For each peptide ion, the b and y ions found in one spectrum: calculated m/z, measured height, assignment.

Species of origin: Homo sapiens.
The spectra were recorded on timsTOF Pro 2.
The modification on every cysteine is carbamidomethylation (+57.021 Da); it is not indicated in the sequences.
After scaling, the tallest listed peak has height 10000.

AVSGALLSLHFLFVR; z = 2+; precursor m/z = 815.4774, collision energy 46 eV
(315.166 5547) [b(4)]
(386.203 3699) [b(5)]
(421.256 1676) [y(3)]
(499.287 2428) [b(6)]
(534.340 3525) [y(4)]
(612.372 1329) [b(7)]
(681.408 4392) [y(5)]
(699.404 5146) [b(8)]
(818.467 10000) [y(6)]
(931.551 5088) [y(7)]
(949.547 1792) [b(10)]
(1018.583 6357) [y(8)]
(1131.667 5894) [y(9)]
(1244.751 2659) [y(10)]
(1315.788 578) [y(11)]
(1372.810 4797) [y(12)]
(1459.842 4277) [y(13)]

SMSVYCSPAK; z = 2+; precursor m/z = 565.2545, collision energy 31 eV
(402.235 4534) [y(4)]
(562.265 10000) [y(5)]
(725.329 4011) [y(6)]
(728.274 2325) [b(6)]
(815.306 3022) [b(7)]
(824.397 4592) [y(7)]
(911.429 3372) [y(8)]

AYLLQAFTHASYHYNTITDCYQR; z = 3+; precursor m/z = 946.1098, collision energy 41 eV
(348.192 6973) [b(3)]
(461.276 2661) [b(4)]
(589.334 1926) [b(5)]
(626.271 4954) [y(4)]
(660.372 4863) [b(6)]
(735.825 7798) [y(11)^2]
(741.298 7983) [y(5)]
(752.373 8989) [b(13)^2]
(833.904 7983) [b(14)^2]
(842.346 3579) [y(6)]
(890.926 5962) [b(15)^2]
(896.391 7798) [y(14)^2]
(941.450 9082) [b(16)^2]
(955.430 4678) [y(7)]
(997.992 10000) [b(17)^2]
(1056.478 4221) [y(8)]
(1088.979 6606) [y(17)^2]
(1124.497 5322) [y(18)^2]
(1188.527 7798) [y(19)^2]
(1301.611 2111) [y(21)^2]
(1333.584 2294) [y(10)]
(1366.679 8442) [b(12)]

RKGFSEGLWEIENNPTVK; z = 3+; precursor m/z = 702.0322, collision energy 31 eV
(342.225 3127) [b(3)]
(438.240 7598) [b(8)^2]
(444.282 5142) [y(4)]
(457.751 3630) [y(8)^2]
(489.293 3074) [b(4)]
(522.272 1340) [y(9)^2]
(531.280 7764) [b(9)^2]
(558.325 6870) [y(5)]
(576.325 3743) [b(5)]
(595.801 8379) [b(10)^2]
(615.312 3911) [y(10)^2]
(652.343 6816) [b(11)^2]
(672.367 5474) [y(6)]
(705.368 4917) [b(6)]
(716.865 4973) [b(12)^2]
(762.389 4692) [b(7)]
(801.410 8154) [y(7)]
(830.908 3630) [b(14)^2]
(875.473 10000) [b(8)]
(879.434 3352) [b(15)^2]
(914.494 6255) [y(8)]
(1043.537 5083) [y(9)]
(1061.553 1285) [b(9)]
(1190.595 3184) [b(10)]
(1229.616 1118) [y(10)]
(1399.722 2625) [y(12)]

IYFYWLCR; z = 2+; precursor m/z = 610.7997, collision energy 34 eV
(277.155 2527) [b(2)]
(335.150 3708) [y(2)]
(424.223 7363) [b(3)]
(448.234 3601) [y(3)]
(634.313 8765) [y(4)]
(797.376 5322) [y(5)]
(944.445 10000) [y(6)]
(1107.508 9624) [y(7)]

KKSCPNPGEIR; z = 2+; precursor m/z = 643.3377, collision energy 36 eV
(288.203 9561) [y(2)]
(504.260 5493) [b(4)]
(571.320 4724) [y(5)]
(685.363 8242) [y(6)]
(715.356 2637) [b(6)]
(782.416 10000) [y(7)]
(942.446 9561) [y(8)]
(998.472 6152) [b(9)]
(1029.478 9009) [y(9)]
(1111.556 9341) [b(10)]
(1157.573 7583) [y(10)]

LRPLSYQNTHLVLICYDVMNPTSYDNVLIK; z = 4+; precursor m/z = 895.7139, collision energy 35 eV
(373.281 3271) [y(3)]
(575.311 4609) [y(10)^2]
(586.392 3364) [y(5)]
(632.333 6313) [y(11)^2]
(701.419 3547) [y(6)]
(711.896 6084) [b(12)^2]
(747.387 415) [y(13)^2]
(768.438 10000) [b(13)^2]
(824.980 3088) [b(14)^2]
(864.483 1843) [y(7)]
(904.996 4746) [b(15)^2]
(951.515 2074) [y(8)]
(1044.041 5161) [b(17)^2]
(1052.562 2120) [y(9)]
(1073.574 4055) [b(9)]
(1093.575 4792) [b(18)^2]
(1149.615 2673) [y(10)]
(1159.095 4009) [b(19)^2]
(1216.117 6636) [b(20)^2]
(1263.658 507) [y(11)]
(1264.643 2350) [b(21)^2]
(1323.717 2534) [b(11)]
(1394.698 1613) [y(12)]
(1422.785 2074) [b(12)]

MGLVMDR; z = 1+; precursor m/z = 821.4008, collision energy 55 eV
(302.153 7925) [b(3)]
(401.222 7451) [b(4)]
(421.186 6982) [y(3)]
(520.255 4812) [y(4)]
(532.262 8398) [b(5)]
(633.339 10000) [y(5)]
(690.360 5190) [y(6)]